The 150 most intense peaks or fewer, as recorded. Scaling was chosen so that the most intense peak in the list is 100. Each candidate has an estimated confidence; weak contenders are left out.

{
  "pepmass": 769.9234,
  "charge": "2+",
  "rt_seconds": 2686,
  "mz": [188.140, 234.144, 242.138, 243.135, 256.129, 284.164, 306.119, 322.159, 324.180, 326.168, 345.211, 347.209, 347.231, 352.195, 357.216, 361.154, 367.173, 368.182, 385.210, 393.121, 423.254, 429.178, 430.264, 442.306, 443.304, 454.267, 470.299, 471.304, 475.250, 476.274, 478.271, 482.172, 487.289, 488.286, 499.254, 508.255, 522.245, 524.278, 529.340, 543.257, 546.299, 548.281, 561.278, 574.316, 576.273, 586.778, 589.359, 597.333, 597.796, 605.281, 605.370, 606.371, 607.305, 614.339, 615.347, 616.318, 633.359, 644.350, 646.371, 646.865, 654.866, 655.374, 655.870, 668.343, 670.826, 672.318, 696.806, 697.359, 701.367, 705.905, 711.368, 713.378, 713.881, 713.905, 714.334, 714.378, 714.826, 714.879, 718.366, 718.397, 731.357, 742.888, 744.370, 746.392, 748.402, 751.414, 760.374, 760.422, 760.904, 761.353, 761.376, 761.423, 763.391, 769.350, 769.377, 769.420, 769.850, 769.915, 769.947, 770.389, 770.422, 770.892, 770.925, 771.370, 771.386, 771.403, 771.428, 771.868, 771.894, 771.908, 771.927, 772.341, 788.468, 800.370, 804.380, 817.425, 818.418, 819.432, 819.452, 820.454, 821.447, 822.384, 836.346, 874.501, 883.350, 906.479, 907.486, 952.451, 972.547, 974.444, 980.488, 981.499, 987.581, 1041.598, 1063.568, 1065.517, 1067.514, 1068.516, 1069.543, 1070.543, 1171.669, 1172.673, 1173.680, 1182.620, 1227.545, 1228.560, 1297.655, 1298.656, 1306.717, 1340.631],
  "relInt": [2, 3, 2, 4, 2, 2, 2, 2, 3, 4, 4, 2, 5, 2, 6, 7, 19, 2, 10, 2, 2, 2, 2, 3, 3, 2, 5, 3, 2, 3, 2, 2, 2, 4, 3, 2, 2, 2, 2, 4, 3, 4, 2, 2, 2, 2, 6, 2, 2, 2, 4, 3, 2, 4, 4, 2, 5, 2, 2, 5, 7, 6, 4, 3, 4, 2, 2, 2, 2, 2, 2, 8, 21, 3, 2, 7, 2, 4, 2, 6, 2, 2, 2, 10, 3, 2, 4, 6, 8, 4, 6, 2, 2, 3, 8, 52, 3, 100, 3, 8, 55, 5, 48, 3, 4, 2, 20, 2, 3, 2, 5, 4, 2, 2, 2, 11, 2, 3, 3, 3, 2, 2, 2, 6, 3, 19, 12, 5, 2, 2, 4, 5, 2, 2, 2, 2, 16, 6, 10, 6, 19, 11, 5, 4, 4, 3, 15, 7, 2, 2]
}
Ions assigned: p++ 769.915; p++ isotope 770.422; p++ 2nd isotope 770.925; y8 906.479; y11 1297.655; y8 isotope 907.486; y9 1069.543; y12++ 713.378; p-H2O++ 760.904; y11 isotope 1298.656; y9 isotope 1070.543; b3 357.216; y5 589.359; y6 718.397; b5 633.359; y3 347.231; b4 470.299; y10 1182.620; a5 605.370; y4 476.274; a4 442.306; y7 isotope 820.454; y7 819.452; a5 isotope 606.371; b4 isotope 471.304; y2 234.144; b7 821.447; y6-NH3 701.367; b9 1063.568; b11-H2O++ 644.350
Match: IKDLYSTEIEISK - 99%
Modifications: none | Calculated monoisotopic mass: 1537.8239 Da | Precursor mass error: +5.4 ppm | Share of listed intensity explained: 40% | Backbone bonds with an ion: 11 of 12 | Neutral mass: 1537.832 Da | Stretches of unproven order: S12-K13
Probable second peptide in the scan: TVLC[Carbamidomethyl]SYAMQAATPK, 2+, precursor 770.88. Ions: y3 345.211; y5 487.289; y6 615.347; y7 746.392; y8 817.425; y9 980.488; y10 1067.514; y11 1227.545; y12 1340.631

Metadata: Sample species: Adineta vaga. Sample details: material: whole animal soluble protein extract. Peptides were produced with trypsin as the protease. The instrument used was timsTOF Pro.